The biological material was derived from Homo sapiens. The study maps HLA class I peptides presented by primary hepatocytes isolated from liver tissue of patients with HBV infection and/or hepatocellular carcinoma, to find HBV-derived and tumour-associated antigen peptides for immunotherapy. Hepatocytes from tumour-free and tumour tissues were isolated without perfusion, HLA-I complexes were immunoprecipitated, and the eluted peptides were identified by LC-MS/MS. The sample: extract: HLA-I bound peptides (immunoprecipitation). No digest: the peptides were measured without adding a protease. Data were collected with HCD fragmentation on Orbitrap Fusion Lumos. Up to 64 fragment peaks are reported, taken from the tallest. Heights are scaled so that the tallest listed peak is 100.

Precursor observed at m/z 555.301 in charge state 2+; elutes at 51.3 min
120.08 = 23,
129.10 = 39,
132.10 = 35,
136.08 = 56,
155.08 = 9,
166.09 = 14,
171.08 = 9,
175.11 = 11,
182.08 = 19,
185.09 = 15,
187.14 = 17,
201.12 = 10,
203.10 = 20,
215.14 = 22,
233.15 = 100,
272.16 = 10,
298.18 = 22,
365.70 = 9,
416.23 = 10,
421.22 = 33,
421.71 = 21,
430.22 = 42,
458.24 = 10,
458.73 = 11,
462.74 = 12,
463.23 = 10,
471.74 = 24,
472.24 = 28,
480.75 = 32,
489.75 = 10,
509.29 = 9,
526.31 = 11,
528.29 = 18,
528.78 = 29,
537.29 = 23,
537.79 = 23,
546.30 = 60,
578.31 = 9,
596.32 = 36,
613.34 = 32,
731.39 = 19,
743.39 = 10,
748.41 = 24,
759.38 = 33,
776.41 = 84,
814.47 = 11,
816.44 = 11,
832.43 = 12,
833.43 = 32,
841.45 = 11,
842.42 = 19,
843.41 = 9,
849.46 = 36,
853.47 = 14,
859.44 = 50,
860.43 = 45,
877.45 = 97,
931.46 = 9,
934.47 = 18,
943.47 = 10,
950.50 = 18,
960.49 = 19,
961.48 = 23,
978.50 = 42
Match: QQRLSYTTL - near certain
Elemental formula: C48H80N14O16 | Monoisotopic mass: 1108.5877 Da | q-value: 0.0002 | Order taken from the database: R3-L4
Identified fragments:
mz,ion
132.10,y1
136.08,Y immonium
175.11,int. TT-CO
185.09,int. TT-H2O
201.12,int. LS
203.10,int. TT
215.14,y2-H2O
233.15,y2
430.22,b7-H2O(2+)
480.75,b8-H2O(2+)
489.75,b8(2+)
509.29,b4-NH3
526.31,b4
546.30,prec-H2O(2+)
596.32,b5-NH3
613.34,b5
748.41,a6
759.38,b6-NH3
776.41,b6
849.46,a7
853.47,y7
859.44,b7-H2O
860.43,b7-NH3
877.45,b7
950.50,a8
960.49,b8-H2O
961.48,b8-NH3
978.50,b8